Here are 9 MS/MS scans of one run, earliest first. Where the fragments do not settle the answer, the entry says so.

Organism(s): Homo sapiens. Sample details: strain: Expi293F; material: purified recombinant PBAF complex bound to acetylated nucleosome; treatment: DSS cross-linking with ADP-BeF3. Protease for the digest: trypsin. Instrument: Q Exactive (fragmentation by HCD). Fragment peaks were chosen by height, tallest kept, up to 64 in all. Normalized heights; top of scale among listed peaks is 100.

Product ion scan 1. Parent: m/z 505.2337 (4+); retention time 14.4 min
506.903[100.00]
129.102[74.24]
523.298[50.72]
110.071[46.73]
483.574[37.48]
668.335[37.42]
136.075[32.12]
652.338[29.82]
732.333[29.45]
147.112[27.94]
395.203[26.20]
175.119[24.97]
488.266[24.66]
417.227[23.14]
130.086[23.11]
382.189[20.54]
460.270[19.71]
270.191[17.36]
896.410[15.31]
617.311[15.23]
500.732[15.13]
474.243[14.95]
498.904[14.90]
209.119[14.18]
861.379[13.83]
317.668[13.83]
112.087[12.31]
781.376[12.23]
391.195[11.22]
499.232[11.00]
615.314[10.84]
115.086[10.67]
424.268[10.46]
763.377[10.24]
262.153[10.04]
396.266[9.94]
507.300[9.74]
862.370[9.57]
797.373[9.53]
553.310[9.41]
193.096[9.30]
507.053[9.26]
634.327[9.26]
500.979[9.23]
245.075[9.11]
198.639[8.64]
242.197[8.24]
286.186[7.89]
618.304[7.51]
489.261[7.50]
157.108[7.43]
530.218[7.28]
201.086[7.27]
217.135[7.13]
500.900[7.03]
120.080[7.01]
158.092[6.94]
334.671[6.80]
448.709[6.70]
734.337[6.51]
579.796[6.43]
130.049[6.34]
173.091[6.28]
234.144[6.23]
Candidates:
  EREDSGDAEAHAFK(cam)SPSK (20%)
  EREDSGDAEAH(cam)AFKSPSK (10%)
Fragment ions, assuming the first:
506.903[100.00] [?]
129.102[74.24] [y1-18]
523.298[50.72] [?]
110.071[46.73] [immonium H]
483.574[37.48] [?]
668.335[37.42] [?]
136.075[32.12] [?]
652.338[29.82] [?]
732.333[29.45] [?]
147.112[27.94] [y1]
395.203[26.20] [?]
175.119[24.97] [?]
488.266[24.66] [?]
417.227[23.14] [?]
130.086[23.11] [y1-17]
382.189[20.54] [?]
460.270[19.71] [?]
270.191[17.36] [?]
896.410[15.31] [?]
617.311[15.23] [?]
500.732[15.13] [parent-18^4]
474.243[14.95] [?]
498.904[14.90] [?]
209.119[14.18] [?]
861.379[13.83] [?]
317.668[13.83] [?]
112.087[12.31] [immonium R-17]
781.376[12.23] [?]
391.195[11.22] [?]
499.232[11.00] [?]
615.314[10.84] [y11^2]
115.086[10.67] [?]
424.268[10.46] [?]
763.377[10.24] [?]
262.153[10.04] [?]
396.266[9.94] [?]
507.300[9.74] [?]
862.370[9.57] [?]
797.373[9.53] [?]
553.310[9.41] [?]
193.096[9.30] [?]
507.053[9.26] [?]
634.327[9.26] [?]
500.979[9.23] [parent-17^4]
245.075[9.11] [?]
198.639[8.64] [?]
242.197[8.24] [?]
286.186[7.89] [?]
618.304[7.51] [?]
489.261[7.50] [?]
157.108[7.43] [?]
530.218[7.28] [b4]
201.086[7.27] [?]
217.135[7.13] [?]
500.900[7.03] [?]
120.080[7.01] [immonium F]
158.092[6.94] [?]
334.671[6.80] [?]
448.709[6.70] [?]
734.337[6.51] [?]
579.796[6.43] [y10^2]
130.049[6.34] [?]
173.091[6.28] [?]
234.144[6.23] [y2]

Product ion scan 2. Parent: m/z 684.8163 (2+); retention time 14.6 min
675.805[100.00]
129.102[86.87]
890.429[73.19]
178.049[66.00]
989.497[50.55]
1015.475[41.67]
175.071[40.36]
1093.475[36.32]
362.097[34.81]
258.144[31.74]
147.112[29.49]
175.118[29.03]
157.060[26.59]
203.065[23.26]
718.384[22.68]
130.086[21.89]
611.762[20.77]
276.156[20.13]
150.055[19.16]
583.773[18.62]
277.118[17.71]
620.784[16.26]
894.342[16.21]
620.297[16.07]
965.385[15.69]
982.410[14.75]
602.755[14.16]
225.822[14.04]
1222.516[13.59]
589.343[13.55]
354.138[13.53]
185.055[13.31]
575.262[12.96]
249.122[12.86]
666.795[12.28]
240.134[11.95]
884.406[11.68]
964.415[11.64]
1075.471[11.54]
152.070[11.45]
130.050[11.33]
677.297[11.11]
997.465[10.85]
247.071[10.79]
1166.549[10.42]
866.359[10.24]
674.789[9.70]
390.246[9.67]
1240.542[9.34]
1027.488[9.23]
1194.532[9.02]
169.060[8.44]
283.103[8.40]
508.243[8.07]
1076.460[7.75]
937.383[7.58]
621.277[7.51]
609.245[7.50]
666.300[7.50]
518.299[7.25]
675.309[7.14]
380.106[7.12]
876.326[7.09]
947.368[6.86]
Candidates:
  EGGGAIEEEAKEK, carrying a sodium ion in place of a proton (+21.982 Da) at an undetermined site (90%)
Fragment ions:
675.805[100.00] [parent-18^2]
129.102[86.87] [y1-18]
890.429[73.19] [?]
178.049[66.00] [?]
989.497[50.55] [?]
1015.475[41.67] [?]
175.071[40.36] [?]
1093.475[36.32] [b11]
362.097[34.81] [?]
258.144[31.74] [y2-18]
147.112[29.49] [y1]
175.118[29.03] [?]
157.060[26.59] [?]
203.065[23.26] [?]
718.384[22.68] [?]
130.086[21.89] [y1-17]
611.762[20.77] [b12^2]
276.156[20.13] [y2]
150.055[19.16] [?]
583.773[18.62] [?]
277.118[17.71] [?]
620.784[16.26] [?]
894.342[16.21] [b9]
620.297[16.07] [y12^2]
965.385[15.69] [b10]
982.410[14.75] [?]
602.755[14.16] [b12-18^2]
225.822[14.04] [?]
1222.516[13.59] [b12]
589.343[13.55] [?]
354.138[13.53] [b5-18]
185.055[13.31] [?]
575.262[12.96] [?]
249.122[12.86] [?]
666.795[12.28] [?]
240.134[11.95] [?]
884.406[11.68] [y7]
964.415[11.64] [?]
1075.471[11.54] [b11-18]
152.070[11.45] [?]
130.050[11.33] [?]
677.297[11.11] [?]
997.465[10.85] [y8]
247.071[10.79] [?]
1166.549[10.42] [?]
866.359[10.24] [?]
674.789[9.70] [?]
390.246[9.67] [?]
1240.542[9.34] [?]
1027.488[9.23] [?]
1194.532[9.02] [?]
169.060[8.44] [b2-18]
283.103[8.40] [b4-18]
508.243[8.07] [?]
1076.460[7.75] [b11-17]
937.383[7.58] [a10]
621.277[7.51] [?]
609.245[7.50] [?]
666.300[7.50] [?]
518.299[7.25] [?]
675.309[7.14] [?]
380.106[7.12] [?]
876.326[7.09] [b9-18]
947.368[6.86] [b10-18]

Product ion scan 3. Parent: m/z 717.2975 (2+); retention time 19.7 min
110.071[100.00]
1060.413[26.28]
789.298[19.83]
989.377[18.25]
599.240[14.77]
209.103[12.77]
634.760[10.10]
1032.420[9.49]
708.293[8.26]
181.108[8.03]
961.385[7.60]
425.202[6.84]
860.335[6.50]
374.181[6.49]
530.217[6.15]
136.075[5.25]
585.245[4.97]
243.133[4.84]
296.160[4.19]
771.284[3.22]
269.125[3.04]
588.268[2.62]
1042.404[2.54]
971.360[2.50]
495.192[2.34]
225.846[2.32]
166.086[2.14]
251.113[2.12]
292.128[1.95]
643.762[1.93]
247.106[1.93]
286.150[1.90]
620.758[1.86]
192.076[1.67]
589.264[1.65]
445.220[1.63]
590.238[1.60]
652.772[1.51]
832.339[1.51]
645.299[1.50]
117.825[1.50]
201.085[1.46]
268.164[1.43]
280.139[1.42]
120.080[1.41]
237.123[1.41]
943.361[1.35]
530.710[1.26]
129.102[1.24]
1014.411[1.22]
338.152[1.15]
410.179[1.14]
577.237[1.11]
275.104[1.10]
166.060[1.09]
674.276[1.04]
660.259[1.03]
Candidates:
  EREDSGDAEAHAF (99%)
Error: -3.5 ppm
Fragment ions:
110.071[100.00] [immonium H]
1060.413[26.28] [b10]
789.298[19.83] [b7]
989.377[18.25] [b9]
599.240[14.77] [b11^2]
209.103[12.77] [AH internal]
634.760[10.10] [b12^2]
1032.420[9.49] [a10]
708.293[8.26] [parent-18^2]
181.108[8.03] [AH-28 internal]
961.385[7.60] [a9]
425.202[6.84] [?]
860.335[6.50] [b8]
374.181[6.49] [y3]
530.217[6.15] [b4]
136.075[5.25] [?]
585.245[4.97] [?]
243.133[4.84] [?]
296.160[4.19] [?]
771.284[3.22] [b7-18]
269.125[3.04] [b2-17]
588.268[2.62] [?]
1042.404[2.54] [b10-18]
971.360[2.50] [b9-18]
495.192[2.34] [b9^2]
225.846[2.32] [?]
166.086[2.14] [y1]
251.113[2.12] [?]
292.128[1.95] [?]
643.762[1.93] [?]
247.106[1.93] [?]
286.150[1.90] [b2]
620.758[1.86] [?]
192.076[1.67] [?]
589.264[1.65] [?]
445.220[1.63] [y4]
590.238[1.60] [b11-18^2]
652.772[1.51] [y12^2]
832.339[1.51] [a8]
645.299[1.50] [y6]
117.825[1.50] [?]
201.085[1.46] [AE internal]
268.164[1.43] [?]
280.139[1.42] [AHA internal]
120.080[1.41] [immonium F]
237.123[1.41] [y2]
943.361[1.35] [?]
530.710[1.26] [b10^2]
129.102[1.24] [?]
1014.411[1.22] [?]
338.152[1.15] [?]
410.179[1.14] [?]
577.237[1.11] [?]
275.104[1.10] [?]
166.060[1.09] [?]
674.276[1.04] [b6]
660.259[1.03] [?]

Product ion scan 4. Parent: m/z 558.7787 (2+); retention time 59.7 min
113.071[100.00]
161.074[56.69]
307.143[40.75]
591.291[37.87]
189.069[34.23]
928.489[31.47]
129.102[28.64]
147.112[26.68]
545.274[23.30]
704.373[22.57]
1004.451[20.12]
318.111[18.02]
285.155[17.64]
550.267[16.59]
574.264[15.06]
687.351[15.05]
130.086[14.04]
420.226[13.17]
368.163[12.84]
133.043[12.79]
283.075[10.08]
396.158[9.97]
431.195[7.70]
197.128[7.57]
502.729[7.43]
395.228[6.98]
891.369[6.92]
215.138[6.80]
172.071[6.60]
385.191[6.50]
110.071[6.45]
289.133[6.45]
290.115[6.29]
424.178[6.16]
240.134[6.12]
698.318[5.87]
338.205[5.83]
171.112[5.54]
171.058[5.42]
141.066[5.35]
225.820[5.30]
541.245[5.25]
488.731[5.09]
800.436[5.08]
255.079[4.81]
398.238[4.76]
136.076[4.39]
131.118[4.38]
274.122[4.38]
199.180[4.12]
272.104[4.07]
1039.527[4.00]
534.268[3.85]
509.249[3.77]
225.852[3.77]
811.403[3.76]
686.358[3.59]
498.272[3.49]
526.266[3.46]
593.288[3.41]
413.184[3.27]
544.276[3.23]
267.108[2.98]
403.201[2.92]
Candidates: unassigned

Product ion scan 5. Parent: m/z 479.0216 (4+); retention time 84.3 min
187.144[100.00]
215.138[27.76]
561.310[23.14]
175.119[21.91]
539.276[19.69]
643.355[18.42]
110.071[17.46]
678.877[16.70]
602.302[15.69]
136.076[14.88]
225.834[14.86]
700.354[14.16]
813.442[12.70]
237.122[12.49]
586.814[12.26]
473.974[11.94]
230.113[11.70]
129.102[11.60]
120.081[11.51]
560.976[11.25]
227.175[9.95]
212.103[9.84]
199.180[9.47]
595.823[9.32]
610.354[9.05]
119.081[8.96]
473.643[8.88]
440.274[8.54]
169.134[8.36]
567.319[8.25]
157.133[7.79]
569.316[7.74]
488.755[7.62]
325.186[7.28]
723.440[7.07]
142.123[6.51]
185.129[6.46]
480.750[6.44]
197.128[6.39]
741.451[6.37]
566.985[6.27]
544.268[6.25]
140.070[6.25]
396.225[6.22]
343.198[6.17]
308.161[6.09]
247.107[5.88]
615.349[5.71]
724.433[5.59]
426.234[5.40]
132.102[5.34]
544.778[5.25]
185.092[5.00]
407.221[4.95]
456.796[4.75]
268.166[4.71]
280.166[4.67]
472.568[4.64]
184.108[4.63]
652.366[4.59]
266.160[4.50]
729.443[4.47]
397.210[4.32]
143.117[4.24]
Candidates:
  TIQTIALIT(-h2o)YLMEHKR (55%)
  TIQT(-h2o)IALITYLMEHKR (5%)
Fragment ions, assuming the first:
187.144[100.00] [a2]
215.138[27.76] [b2]
561.310[23.14] [?]
175.119[21.91] [y1]
539.276[19.69] [?]
643.355[18.42] [y10^2]
110.071[17.46] [immonium H]
678.877[16.70] [y11^2]
602.302[15.69] [?]
136.076[14.88] [immonium Y]
225.834[14.86] [?]
700.354[14.16] [y5]
813.442[12.70] [y6]
237.122[12.49] [?]
586.814[12.26] [y9^2]
473.974[11.94] [?]
230.113[11.70] [QT internal]
129.102[11.60] [?]
120.081[11.51] [?]
560.976[11.25] [?]
227.175[9.95] [LI internal]
212.103[9.84] [QT-18 internal]
199.180[9.47] [LI-28 internal]
595.823[9.32] [?]
610.354[9.05] [b6-18]
119.081[8.96] [?]
473.643[8.88] [?]
440.274[8.54] [y3]
169.134[8.36] [?]
567.319[8.25] [y14^3 M+1]
157.133[7.79] [IA-28 internal]
569.316[7.74] [y4]
488.755[7.62] [y7^2]
325.186[7.28] [b3-18]
723.440[7.07] [b7-18]
142.123[6.51] [?]
185.129[6.46] [IA internal]
480.750[6.44] [?]
197.128[6.39] [b2-18]
741.451[6.37] [b7]
566.985[6.27] [y14^3]
544.268[6.25] [?]
140.070[6.25] [?]
396.225[6.22] [?]
343.198[6.17] [b3]
308.161[6.09] [?]
247.107[5.88] [T(-h2o)Y internal]
615.349[5.71] [?]
724.433[5.59] [b7-17]
426.234[5.40] [b4-18]
132.102[5.34] [?]
544.778[5.25] [?]
185.092[5.00] [?]
407.221[4.95] [y6^2]
456.796[4.75] [?]
268.166[4.71] [?]
280.166[4.67] [?]
472.568[4.64] [?]
184.108[4.63] [?]
652.366[4.59] [?]
266.160[4.50] [HK internal]
729.443[4.47] [?]
397.210[4.32] [?]
143.117[4.24] [?]

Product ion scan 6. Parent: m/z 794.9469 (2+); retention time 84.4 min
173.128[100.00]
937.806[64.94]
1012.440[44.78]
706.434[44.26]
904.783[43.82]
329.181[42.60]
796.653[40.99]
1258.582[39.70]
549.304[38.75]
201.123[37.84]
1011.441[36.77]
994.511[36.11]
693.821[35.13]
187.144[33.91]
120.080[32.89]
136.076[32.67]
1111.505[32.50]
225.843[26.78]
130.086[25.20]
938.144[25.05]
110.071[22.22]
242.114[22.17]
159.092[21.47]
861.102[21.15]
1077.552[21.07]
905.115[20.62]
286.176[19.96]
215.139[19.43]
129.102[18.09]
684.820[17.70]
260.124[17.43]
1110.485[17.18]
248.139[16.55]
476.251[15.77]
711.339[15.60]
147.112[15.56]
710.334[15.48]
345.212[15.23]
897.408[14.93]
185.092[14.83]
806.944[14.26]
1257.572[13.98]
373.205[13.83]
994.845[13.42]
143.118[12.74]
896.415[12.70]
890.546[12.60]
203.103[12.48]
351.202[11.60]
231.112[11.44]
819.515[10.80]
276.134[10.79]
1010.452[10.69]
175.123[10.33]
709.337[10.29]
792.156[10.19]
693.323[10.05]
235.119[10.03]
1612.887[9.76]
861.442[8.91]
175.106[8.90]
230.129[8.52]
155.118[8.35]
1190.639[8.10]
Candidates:
  TIALITYLMEHKR (40%)
Fragment ions:
173.128[100.00] [?]
937.806[64.94] [?]
1012.440[44.78] [?]
706.434[44.26] [?]
904.783[43.82] [?]
329.181[42.60] [?]
796.653[40.99] [?]
1258.582[39.70] [?]
549.304[38.75] [?]
201.123[37.84] [?]
1011.441[36.77] [?]
994.511[36.11] [?]
693.821[35.13] [?]
187.144[33.91] [a2]
120.080[32.89] [?]
136.076[32.67] [immonium Y]
1111.505[32.50] [?]
225.843[26.78] [?]
130.086[25.20] [?]
938.144[25.05] [?]
110.071[22.22] [immonium H]
242.114[22.17] [?]
159.092[21.47] [?]
861.102[21.15] [?]
1077.552[21.07] [y8]
905.115[20.62] [?]
286.176[19.96] [b3]
215.139[19.43] [b2]
129.102[18.09] [?]
684.820[17.70] [?]
260.124[17.43] [?]
1110.485[17.18] [?]
248.139[16.55] [?]
476.251[15.77] [?]
711.339[15.60] [?]
147.112[15.56] [?]
710.334[15.48] [?]
345.212[15.23] [?]
897.408[14.93] [?]
185.092[14.83] [?]
806.944[14.26] [?]
1257.572[13.98] [?]
373.205[13.83] [?]
994.845[13.42] [?]
143.118[12.74] [?]
896.415[12.70] [?]
890.546[12.60] [?]
203.103[12.48] [?]
351.202[11.60] [?]
231.112[11.44] [?]
819.515[10.80] [?]
276.134[10.79] [?]
1010.452[10.69] [?]
175.123[10.33] [?]
709.337[10.29] [?]
792.156[10.19] [?]
693.323[10.05] [?]
235.119[10.03] [?]
1612.887[9.76] [?]
861.442[8.91] [?]
175.106[8.90] [?]
230.129[8.52] [?]
155.118[8.35] [?]
1190.639[8.10] [y9]

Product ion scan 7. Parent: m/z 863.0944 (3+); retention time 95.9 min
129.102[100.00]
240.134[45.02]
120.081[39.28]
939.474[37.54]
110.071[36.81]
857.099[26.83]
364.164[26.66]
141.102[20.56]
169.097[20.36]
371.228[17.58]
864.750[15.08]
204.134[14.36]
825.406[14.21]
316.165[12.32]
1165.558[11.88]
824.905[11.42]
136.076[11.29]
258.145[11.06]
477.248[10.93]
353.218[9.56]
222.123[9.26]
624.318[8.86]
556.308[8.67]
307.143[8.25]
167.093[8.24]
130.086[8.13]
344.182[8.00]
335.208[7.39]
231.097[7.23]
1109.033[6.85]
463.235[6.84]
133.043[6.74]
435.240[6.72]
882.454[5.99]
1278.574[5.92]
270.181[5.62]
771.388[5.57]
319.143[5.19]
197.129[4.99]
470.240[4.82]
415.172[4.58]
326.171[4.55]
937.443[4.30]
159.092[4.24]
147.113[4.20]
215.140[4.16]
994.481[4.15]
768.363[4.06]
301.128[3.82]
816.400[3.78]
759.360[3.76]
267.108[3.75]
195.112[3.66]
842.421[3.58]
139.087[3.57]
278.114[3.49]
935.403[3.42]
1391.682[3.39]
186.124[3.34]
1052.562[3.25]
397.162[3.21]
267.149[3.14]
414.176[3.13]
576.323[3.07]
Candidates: no reliable match

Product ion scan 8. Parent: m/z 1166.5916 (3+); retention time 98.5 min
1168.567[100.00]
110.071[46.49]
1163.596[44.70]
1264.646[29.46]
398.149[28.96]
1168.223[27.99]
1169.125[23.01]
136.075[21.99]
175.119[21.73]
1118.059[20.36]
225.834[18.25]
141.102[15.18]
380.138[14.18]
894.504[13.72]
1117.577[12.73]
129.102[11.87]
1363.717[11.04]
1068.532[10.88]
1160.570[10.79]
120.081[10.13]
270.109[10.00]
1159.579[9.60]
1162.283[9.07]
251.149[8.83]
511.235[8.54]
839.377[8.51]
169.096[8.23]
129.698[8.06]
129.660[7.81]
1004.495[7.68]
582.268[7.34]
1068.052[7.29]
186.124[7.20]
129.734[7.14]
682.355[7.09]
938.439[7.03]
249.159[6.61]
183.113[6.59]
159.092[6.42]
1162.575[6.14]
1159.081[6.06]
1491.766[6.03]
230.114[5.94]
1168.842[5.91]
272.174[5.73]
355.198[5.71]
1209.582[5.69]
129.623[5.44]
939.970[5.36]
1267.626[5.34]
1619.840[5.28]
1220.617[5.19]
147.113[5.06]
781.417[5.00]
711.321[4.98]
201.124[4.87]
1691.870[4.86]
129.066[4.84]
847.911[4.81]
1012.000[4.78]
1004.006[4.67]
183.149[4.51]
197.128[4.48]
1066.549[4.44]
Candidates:
  EMHLAEQVTNNLK(cam)ELAQQVTPGDIVSTYGVR (60%)
  EMHLAEQVTNNLKE(cam)LAQQVTPGDIVSTYGVR (10%)
Fragment ions, assuming the first:
1168.567[100.00] [?]
110.071[46.49] [immonium H]
1163.596[44.70] [y11]
1264.646[29.46] [y12]
398.149[28.96] [b3]
1168.223[27.99] [?]
1169.125[23.01] [?]
136.075[21.99] [immonium Y]
175.119[21.73] [y1]
1118.059[20.36] [?]
225.834[18.25] [?]
141.102[15.18] [?]
380.138[14.18] [b3-18]
894.504[13.72] [y8]
1117.577[12.73] [b19^2]
129.102[11.87] [?]
1363.717[11.04] [y13]
1068.532[10.88] [?]
1160.570[10.79] [parent-18^3]
120.081[10.13] [?]
270.109[10.00] [PGD internal]
1159.579[9.60] [b20-17^2]
1162.283[9.07] [?]
251.149[8.83] [HL internal]
511.235[8.54] [b4]
839.377[8.51] [b7]
169.096[8.23] [?]
129.698[8.06] [?]
129.660[7.81] [?]
1004.495[7.68] [?]
582.268[7.34] [b5]
1068.052[7.29] [b18^2]
186.124[7.20] [?]
129.734[7.14] [?]
682.355[7.09] [y6]
938.439[7.03] [b8]
249.159[6.61] [?]
183.113[6.59] [VT-18 internal]
159.092[6.42] [?]
1162.575[6.14] [?]
1159.081[6.06] [b20-18^2]
1491.766[6.03] [y14]
230.114[5.94] [?]
1168.842[5.91] [?]
272.174[5.73] [?]
355.198[5.71] [VTPG internal]
1209.582[5.69] [?]
129.623[5.44] [?]
939.970[5.36] [b16^2]
1267.626[5.34] [?]
1619.840[5.28] [y15]
1220.617[5.19] [?]
147.113[5.06] [?]
781.417[5.00] [y7]
711.321[4.98] [b6]
201.124[4.87] [VT internal]
1691.870[4.86] [?]
129.066[4.84] [?]
847.911[4.81] [b14^2]
1012.000[4.78] [?]
1004.006[4.67] [b17^2]
183.149[4.51] [?]
197.128[4.48] [?]
1066.549[4.44] [y10]

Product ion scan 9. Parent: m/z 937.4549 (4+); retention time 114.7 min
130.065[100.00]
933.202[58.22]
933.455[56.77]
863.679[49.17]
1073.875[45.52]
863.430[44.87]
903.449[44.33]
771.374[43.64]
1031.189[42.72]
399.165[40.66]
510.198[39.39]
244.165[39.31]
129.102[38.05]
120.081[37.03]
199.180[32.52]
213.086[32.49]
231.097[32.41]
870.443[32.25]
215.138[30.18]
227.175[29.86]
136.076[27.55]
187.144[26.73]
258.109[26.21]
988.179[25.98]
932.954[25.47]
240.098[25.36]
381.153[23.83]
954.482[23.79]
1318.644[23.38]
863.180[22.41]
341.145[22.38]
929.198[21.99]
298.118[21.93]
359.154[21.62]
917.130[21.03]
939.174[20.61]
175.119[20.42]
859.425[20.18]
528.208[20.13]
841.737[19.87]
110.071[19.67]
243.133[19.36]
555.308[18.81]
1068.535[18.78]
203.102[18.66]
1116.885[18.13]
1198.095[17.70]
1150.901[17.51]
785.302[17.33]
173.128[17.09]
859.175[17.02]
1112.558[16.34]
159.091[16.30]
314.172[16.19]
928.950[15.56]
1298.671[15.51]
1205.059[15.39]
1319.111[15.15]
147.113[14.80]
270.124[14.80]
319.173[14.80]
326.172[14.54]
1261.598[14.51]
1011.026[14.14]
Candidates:
  (pyro)-EWTEQETLLLLEALEM(ox)YKDDWNKVSEHVGSR (40%)
Fragment ions:
130.065[100.00] [?]
933.202[58.22] [parent-17^4]
933.455[56.77] [parent-17^4 M+1]
863.679[49.17] [y29^4 M+2]
1073.875[45.52] [y27^3]
863.430[44.87] [y29^4 M+1]
903.449[44.33] [?]
771.374[43.64] [y7]
1031.189[42.72] [y26^3]
399.165[40.66] [b3]
510.198[39.39] [b4-18]
244.165[39.31] [?]
129.102[38.05] [?]
120.081[37.03] [?]
199.180[32.52] [?]
213.086[32.49] [?]
231.097[32.41] [?]
870.443[32.25] [y8]
215.138[30.18] [?]
227.175[29.86] [?]
136.076[27.55] [immonium Y]
187.144[26.73] [?]
258.109[26.21] [?]
988.179[25.98] [y25^3]
932.954[25.47] [parent-18^4]
240.098[25.36] [?]
381.153[23.83] [b3-18]
954.482[23.79] [y24^3]
1318.644[23.38] [?]
863.180[22.41] [y29^4]
341.145[22.38] [TEQ-18 internal]
929.198[21.99] [?]
298.118[21.93] [b2]
359.154[21.62] [TEQ internal]
917.130[21.03] [?]
939.174[20.61] [?]
175.119[20.42] [y1]
859.425[20.18] [?]
528.208[20.13] [b4]
841.737[19.87] [?]
110.071[19.67] [immonium H]
243.133[19.36] [?]
555.308[18.81] [y5]
1068.535[18.78] [?]
203.102[18.66] [?]
1116.885[18.13] [y28^3]
1198.095[17.70] [?]
1150.901[17.51] [?]
785.302[17.33] [b6]
173.128[17.09] [?]
859.175[17.02] [?]
1112.558[16.34] [?]
159.091[16.30] [immonium W]
314.172[16.19] [LEA internal]
928.950[15.56] [?]
1298.671[15.51] [y11]
1205.059[15.39] [y20^2]
1319.111[15.15] [?]
147.113[14.80] [?]
270.124[14.80] [a2]
319.173[14.80] [y3]
326.172[14.54] [?]
1261.598[14.51] [y21^2]
1011.026[14.14] [?]